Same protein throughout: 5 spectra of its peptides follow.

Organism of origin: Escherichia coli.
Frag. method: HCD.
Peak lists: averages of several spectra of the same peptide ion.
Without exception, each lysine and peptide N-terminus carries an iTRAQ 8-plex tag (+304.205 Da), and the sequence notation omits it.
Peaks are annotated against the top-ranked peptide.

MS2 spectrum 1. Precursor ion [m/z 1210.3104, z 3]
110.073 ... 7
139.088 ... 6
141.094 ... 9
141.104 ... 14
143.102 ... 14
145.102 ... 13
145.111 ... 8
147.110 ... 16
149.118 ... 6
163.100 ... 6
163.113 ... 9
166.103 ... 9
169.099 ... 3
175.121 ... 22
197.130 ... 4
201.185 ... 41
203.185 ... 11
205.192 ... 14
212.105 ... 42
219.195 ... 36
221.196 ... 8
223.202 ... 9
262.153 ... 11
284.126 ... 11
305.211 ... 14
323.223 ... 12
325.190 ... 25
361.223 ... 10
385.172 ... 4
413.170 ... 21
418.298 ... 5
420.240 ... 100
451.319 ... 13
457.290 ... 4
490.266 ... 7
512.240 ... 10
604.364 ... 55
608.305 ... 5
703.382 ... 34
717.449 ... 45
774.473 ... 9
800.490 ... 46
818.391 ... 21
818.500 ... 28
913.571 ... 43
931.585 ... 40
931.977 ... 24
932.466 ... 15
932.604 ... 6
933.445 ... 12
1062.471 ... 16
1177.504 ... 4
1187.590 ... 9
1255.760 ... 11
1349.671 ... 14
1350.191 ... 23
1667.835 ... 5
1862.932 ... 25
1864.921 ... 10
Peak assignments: 175.121 (y(1) +R) | 262.153 (y(2) +S) | 361.223 (y(3) +V) | 490.266 (y(4) +E) | 703.382 (y(6) +NV) | 818.391 (y(7) +D) | 933.445 (y(8) +N(deam)) | 1062.471 (y(9) +E) | 1177.504 (y(10) +D) | 1862.932 (y(14)) | 931.977 (y(14)(2+)) | 1187.590 (y(19)(2+)) | 1349.671 (y(22)(2+) +PNL) | 420.240 (b(1) +D) | 604.364 (b(3) +IA) | 717.449 (b(4) +L) | 818.500 (b(5) +T) | 931.585 (b(6) +I) | 1255.760 (b(9) +PNL) | 800.490 (b(5)-H2O) | 913.571 (b(6)-H2O) | 141.104 (PA-CO internal) | 169.099 (PA internal) | 197.130 (VP internal) | 212.105 (PN internal) | 284.126 (PAD internal) | 325.190 (IPN internal) | 413.170 (PADE internal) | 512.240 (PADEV internal) | 608.305 (PNLPAD internal) | 305.211 (cleaved tag) | 932.466 (y(14)(2+) isotope) | 932.604 (b(6) isotope) | 1350.191 (y(22)(2+) isotope)
Call: DIALTIPNLPADEVPVGKDEN(deam)DNVEVSR (almost certain)

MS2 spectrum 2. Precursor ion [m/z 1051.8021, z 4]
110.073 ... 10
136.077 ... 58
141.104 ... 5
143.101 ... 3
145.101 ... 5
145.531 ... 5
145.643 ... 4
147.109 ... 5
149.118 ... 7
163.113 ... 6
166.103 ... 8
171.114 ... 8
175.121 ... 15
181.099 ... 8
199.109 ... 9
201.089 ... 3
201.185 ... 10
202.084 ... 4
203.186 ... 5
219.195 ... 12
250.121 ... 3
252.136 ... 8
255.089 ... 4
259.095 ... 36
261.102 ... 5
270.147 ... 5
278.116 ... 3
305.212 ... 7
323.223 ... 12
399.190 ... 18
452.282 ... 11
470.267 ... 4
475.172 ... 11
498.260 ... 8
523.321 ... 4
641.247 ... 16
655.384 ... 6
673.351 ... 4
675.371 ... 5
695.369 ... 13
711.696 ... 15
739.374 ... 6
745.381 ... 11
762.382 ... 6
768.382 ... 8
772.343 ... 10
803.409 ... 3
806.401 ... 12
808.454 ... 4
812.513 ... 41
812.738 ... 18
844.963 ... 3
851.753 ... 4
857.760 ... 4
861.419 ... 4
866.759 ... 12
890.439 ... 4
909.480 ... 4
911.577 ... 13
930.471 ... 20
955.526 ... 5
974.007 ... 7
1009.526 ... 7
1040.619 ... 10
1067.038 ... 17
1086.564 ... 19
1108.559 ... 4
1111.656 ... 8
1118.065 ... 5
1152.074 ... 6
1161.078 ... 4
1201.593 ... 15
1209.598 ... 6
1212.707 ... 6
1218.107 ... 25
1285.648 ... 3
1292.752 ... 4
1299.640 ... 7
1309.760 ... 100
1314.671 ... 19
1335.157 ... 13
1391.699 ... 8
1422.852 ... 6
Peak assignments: 175.121 (y(1) +R) | 812.513 (y(7)) | 911.577 (y(8) +V) | 1040.619 (y(9) +E) | 1111.656 (y(10) +A) | 1212.707 (y(11) +T) | 1309.760 (y(12) +P) | 655.384 (y(12)(2+)) | 1422.852 (y(13) +I) | 452.282 (b(1) +F) | 523.321 (b(2) +A) | 695.369 (b(4) +GD) | 808.454 (b(5) +L) | 955.526 (b(6) +F) | 675.371 (b(9)(2+) +HTR) | 844.963 (b(12)(2+) +PLE) | 909.480 (b(13)(2+) +E) | 974.007 (b(14)(2+) +E) | 1009.526 (b(15)(2+) +A) | 673.351 (b(15)(3+)) | 1067.038 (b(16)(2+) +D) | 711.696 (b(16)(3+)) | 745.381 (b(17)(3+) +T) | 1161.078 (b(18)(2+) +S) | 1218.107 (b(19)(2+) +N) | 1299.640 (b(20)(2+) +Y) | 866.759 (b(20)(3+)) | 1335.157 (b(21)(2+) +A) | 890.439 (b(21)(3+)) | 1391.699 (b(22)(2+) +L) | 1314.671 (y(24)-NH3(2+)) | 1108.559 (b(17)-H2O(2+)) | 1152.074 (b(18)-H2O(2+)) | 1209.598 (b(19)-NH3(2+)) | 171.114 (PT-CO internal) | 181.099 (PT-H2O internal) | 199.109 (PT internal) | 201.089 (EA internal) | 202.084 (SN internal) | 250.121 (NY-CO internal) | 252.136 (PTA-H2O internal) | 259.095 (EE internal) | 270.147 (PTA internal) | 278.116 (NY internal) | 399.190 (PTAE internal) | 498.260 (PTAEV internal) | 110.073 (H immonium) | 136.077 (Y immonium) | 305.212 (cleaved tag)
Call: FAGDLFHTRPLEEEADTSNYALIPTAEVPLTNLVR (almost certain)

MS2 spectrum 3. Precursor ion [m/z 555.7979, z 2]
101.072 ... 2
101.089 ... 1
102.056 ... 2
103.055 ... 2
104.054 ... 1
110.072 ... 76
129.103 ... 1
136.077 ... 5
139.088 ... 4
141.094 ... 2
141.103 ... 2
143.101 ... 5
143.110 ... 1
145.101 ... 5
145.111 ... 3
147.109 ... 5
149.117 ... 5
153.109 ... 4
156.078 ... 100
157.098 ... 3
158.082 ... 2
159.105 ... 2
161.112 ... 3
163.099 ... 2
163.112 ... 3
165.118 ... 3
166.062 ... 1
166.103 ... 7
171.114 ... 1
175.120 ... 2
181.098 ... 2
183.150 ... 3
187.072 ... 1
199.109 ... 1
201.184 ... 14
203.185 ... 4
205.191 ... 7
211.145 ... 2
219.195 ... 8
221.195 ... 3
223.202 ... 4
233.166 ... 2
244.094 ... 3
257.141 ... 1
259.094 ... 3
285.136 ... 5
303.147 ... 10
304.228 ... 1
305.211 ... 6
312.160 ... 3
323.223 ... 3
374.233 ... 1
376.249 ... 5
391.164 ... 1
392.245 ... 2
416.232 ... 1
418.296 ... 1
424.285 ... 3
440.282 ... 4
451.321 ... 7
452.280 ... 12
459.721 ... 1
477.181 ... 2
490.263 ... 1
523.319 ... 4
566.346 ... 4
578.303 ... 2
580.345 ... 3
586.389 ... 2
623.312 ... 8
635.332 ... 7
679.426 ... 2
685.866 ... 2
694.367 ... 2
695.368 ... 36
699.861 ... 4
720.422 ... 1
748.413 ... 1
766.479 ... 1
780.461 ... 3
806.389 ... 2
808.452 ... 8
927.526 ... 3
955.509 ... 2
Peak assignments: 156.078 (y(1) +H) | 303.147 (y(2) +F) | 416.232 (y(3) +L) | 452.280 (b(1) +F) | 523.319 (b(2) +A) | 580.345 (b(3) +G) | 695.368 (b(4) +D) | 808.452 (b(5) +L) | 955.509 (b(6) +F) | 285.136 (y(2)-H2O) | 424.285 (a(1)) | 780.461 (a(5)) | 927.526 (a(6)) | 244.094 (AGD internal) | 110.072 (H immonium) | 305.211 (cleaved tag)
Call: FAGDLFH (almost certain)

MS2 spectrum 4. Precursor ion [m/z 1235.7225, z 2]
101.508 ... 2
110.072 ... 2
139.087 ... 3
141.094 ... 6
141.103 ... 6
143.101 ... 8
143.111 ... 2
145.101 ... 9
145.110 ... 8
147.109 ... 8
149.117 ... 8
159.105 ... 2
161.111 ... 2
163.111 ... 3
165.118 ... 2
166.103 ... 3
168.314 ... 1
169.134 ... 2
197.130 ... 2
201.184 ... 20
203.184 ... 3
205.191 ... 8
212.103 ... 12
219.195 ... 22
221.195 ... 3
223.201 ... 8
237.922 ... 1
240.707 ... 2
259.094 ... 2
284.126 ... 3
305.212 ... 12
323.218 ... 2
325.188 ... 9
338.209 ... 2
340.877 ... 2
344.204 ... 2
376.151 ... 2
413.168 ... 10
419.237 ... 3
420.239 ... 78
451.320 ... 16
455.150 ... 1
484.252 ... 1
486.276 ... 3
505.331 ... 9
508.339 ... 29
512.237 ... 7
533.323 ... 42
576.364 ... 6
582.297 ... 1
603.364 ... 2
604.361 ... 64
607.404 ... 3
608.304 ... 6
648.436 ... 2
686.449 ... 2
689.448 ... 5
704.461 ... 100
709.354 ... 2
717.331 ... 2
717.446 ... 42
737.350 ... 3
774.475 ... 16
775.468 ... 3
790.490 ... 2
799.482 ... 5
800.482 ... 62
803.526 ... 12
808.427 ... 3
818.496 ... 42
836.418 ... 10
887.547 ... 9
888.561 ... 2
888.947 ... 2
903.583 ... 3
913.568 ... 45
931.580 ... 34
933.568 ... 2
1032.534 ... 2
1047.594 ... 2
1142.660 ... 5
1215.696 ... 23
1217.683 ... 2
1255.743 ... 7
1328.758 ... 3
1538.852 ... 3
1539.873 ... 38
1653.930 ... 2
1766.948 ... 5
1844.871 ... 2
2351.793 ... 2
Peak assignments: 451.320 (y(1) +K) | 508.339 (y(2) +G) | 607.404 (y(3) +V) | 704.461 (y(4) +P) | 803.526 (y(5) +V) | 1047.594 (y(7) +DE) | 1215.696 (y(9) +PA) | 1328.758 (y(10) +L) | 1539.873 (y(12) +PN) | 420.239 (b(1) +D) | 533.323 (b(2) +I) | 604.361 (b(3) +A) | 717.446 (b(4) +L) | 818.496 (b(5) +T) | 931.580 (b(6) +I) | 1142.660 (b(8) +PN) | 1255.743 (b(9) +L) | 1538.852 (b(12) +PAD) | 1766.948 (b(14) +EV) | 686.449 (y(4)-H2O) | 800.482 (b(5)-H2O) | 913.568 (b(6)-H2O) | 505.331 (a(2)) | 576.364 (a(3)) | 689.448 (a(4)) | 790.490 (a(5)) | 903.583 (a(6)) | 169.134 (VP-CO internal) | 197.130 (VP internal) | 212.103 (PN internal) | 284.126 (PAD internal) | 325.188 (IPN internal) | 413.168 (PADE internal) | 512.237 (PADEV internal) | 608.304 (PNLPAD internal) | 305.212 (cleaved tag)
Call: DIALTIPNLPADEVPVGK (almost certain)

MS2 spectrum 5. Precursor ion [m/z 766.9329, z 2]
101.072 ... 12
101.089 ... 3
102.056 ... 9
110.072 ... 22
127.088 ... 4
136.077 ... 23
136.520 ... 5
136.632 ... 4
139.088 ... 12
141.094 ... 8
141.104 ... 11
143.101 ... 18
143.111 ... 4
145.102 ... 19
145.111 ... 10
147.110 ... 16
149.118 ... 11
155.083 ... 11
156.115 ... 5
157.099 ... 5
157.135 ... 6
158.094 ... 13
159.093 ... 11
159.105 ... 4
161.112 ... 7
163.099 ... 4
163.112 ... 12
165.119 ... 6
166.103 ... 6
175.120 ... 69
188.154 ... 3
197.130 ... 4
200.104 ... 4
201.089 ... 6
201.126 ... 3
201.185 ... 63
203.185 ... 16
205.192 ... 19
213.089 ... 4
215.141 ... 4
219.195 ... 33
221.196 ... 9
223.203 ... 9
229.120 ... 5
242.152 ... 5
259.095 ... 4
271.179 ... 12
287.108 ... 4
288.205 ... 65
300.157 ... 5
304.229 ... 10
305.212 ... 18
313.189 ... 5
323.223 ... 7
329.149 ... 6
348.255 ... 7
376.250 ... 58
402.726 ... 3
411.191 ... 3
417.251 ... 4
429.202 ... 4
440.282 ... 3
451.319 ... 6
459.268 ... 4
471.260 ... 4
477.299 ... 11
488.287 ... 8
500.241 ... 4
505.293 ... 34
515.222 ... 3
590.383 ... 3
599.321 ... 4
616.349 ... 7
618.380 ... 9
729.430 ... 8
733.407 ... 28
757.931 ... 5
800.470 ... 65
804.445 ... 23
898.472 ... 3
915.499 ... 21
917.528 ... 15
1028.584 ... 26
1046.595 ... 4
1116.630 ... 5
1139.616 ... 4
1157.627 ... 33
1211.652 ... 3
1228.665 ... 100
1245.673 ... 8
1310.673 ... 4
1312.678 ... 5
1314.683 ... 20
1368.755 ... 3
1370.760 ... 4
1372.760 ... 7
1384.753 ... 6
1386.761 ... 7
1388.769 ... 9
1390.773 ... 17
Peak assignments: 175.120 (y(1) +R) | 288.205 (y(2) +I) | 417.251 (y(3) +E) | 488.287 (y(4) +A) | 616.349 (y(5) +Q) | 729.430 (y(6) +L) | 800.470 (y(7) +A) | 915.499 (y(8) +D) | 1028.584 (y(9) +L) | 1157.627 (y(10) +E) | 376.250 (b(1) +A) | 505.293 (b(2) +E) | 618.380 (b(3) +L) | 733.407 (b(4) +D) | 804.445 (b(5) +A) | 917.528 (b(6) +L) | 1116.630 (b(8) +QA) | 1245.673 (b(9) +E) | 158.094 (y(1)-NH3) | 271.179 (y(2)-NH3) | 471.260 (y(4)-NH3) | 599.321 (y(5)-NH3) | 898.472 (y(8)-NH3) | 1139.616 (y(10)-H2O) | 348.255 (a(1)) | 477.299 (a(2)) | 590.383 (a(3)) | 757.931 (parent-H2O(2+)) | 200.104 (QA internal) | 201.089 (AE internal) | 201.126 (LD-CO internal) | 229.120 (LD internal) | 242.152 (LQ internal) | 300.157 (LDA internal) | 313.189 (ALQ internal) | 329.149 (QAE internal) | 429.202 (ELDA internal) | 101.072 (Q immonium) | 102.056 (E immonium) | 305.212 (cleaved tag)
Call: AELDALQAEIR (almost certain)

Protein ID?
Serine--tRNA ligase (serS, P0A8L1).

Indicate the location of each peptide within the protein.
AELDALQAEIR (87-97), DIALTIPNLPADEVPVGK (98-115), DIALTIPNLPADEVPVGKDENDNVEVSR (98-125), FAGDLFH (213-219), FAGDLFHTRPLEEEADTSNYALIPTAEVPLTNLVR (213-247).

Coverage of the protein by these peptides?
74 of its 430 residues (17%).